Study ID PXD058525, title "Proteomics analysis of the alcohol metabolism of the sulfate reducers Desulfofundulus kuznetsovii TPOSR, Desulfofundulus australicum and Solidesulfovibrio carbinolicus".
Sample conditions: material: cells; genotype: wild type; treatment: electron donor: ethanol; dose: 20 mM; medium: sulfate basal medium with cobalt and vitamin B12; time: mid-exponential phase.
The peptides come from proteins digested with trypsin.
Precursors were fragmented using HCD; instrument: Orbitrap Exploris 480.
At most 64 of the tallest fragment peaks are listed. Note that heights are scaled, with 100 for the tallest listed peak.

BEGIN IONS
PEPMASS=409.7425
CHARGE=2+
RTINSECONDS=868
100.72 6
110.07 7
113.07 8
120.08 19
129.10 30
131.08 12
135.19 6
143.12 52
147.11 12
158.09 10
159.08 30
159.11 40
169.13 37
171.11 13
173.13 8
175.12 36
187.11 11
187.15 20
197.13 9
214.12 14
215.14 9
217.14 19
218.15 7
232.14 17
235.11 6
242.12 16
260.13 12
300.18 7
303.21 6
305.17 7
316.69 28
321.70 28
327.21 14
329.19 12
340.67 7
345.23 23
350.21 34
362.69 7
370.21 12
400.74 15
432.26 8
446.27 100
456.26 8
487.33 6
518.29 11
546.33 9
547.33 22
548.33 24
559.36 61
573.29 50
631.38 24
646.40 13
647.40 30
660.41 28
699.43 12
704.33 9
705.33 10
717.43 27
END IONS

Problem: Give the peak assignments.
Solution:
| m/z | ion |
|---|---|
| 175.12 | y1+ |
| 232.14 | y2+ |
| 345.23 | y3+ |
| 446.27 | y4+ |
| 559.36 | y5+ |
| 660.41 | y6+ |
| 717.43 | y7+ |
| 159.08 | b2+ |
| 260.13 | b3+ |
| 158.09 | y1-NH3+ |
| 321.70 | y6-H2O++ |
| 350.21 | y7-H2O++ |
| 242.12 | b3-H2O+ |
| 131.08 | a2+ |
| 400.74 | prec-H2O++ |
| 143.12 | int LG-CO |
| 171.11 | int LG |
| 187.15 | int TL-CO |
| 197.13 | int TL-H2O |
| 215.14 | int TL |

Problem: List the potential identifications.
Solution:
1. TGTLTLGR - 0.99